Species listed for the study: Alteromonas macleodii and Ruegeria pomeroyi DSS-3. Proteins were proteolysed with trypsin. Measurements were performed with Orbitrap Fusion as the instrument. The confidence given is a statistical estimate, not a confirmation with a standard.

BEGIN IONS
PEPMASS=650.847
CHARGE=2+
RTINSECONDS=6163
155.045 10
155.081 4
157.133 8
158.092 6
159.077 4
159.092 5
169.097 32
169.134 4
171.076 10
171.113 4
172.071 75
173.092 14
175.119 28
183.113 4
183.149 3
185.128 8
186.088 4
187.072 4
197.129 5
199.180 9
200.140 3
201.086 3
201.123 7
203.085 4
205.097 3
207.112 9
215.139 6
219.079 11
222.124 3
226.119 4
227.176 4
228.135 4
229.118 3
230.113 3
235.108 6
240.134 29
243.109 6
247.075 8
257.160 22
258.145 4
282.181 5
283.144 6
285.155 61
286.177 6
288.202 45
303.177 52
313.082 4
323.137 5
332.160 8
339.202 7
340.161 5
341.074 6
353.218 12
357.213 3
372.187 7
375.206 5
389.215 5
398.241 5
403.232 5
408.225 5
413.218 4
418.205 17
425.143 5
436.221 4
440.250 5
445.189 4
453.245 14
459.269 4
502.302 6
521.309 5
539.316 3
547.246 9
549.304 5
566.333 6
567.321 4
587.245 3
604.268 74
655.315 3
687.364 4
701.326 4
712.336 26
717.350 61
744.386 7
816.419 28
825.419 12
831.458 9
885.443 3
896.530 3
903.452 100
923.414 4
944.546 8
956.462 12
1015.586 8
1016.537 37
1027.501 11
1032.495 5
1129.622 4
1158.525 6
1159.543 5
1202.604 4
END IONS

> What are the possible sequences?
GNLLSVLGEDGAR (confidence 99%)

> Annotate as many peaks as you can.
175.119 → y1
303.177 → y3
418.205 → y4
547.246 → y5
604.268 → y6
717.350 → y7
816.419 → y8
903.452 → y9
1016.537 → y10
1129.622 → y11
172.071 → b2
285.155 → b3
398.241 → b4
158.092 → y1-NH3
587.245 → y6-NH3
885.443 → y9-H2O
155.045 → b2-NH3
566.333 → b6-H2O
257.160 → a3
159.077 → GE-CO internal
171.113 → LG internal
183.113 → LS-H2O internal
187.072 → GE internal
199.180 → LL-CO internal
200.140 → NL-CO internal
201.123 → LS internal
227.176 → LL internal
228.135 → NL internal
357.213 → SVLG internal
Another precursor seems to contribute: APAYFGGGAMAMIGHDDLR [z=3] - b2 169.097, b3 240.134, y2 288.202, y3 403.232, y5 655.315, y6 712.336, y7 825.419, y8 956.462, y9 1027.501